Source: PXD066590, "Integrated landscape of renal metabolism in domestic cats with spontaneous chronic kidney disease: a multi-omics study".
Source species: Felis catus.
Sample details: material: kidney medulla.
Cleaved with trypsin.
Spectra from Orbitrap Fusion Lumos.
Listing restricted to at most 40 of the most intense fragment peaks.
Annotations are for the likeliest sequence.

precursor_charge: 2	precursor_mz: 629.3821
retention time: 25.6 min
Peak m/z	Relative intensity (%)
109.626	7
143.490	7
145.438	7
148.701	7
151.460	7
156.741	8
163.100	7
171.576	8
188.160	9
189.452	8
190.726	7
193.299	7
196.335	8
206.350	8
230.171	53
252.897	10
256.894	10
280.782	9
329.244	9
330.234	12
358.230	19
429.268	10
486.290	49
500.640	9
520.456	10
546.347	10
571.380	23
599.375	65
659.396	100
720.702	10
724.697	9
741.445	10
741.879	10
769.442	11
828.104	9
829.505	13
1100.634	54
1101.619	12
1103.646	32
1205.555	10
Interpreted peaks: 659.396 (y4), 829.505 (y6 +GI), 358.230 (b1 +[TMT6plex]-Q), 429.268 (b2 +A), 486.290 (b3 +G), 599.375 (b4 +I), 330.234 (a1), 571.380 (a4), 230.171 (intact tag)
Best candidate: [TMT6plex]-QAGIPEGK[TMT6plex]
P(correct): 80%
Close rivals: something else (prob. 20%)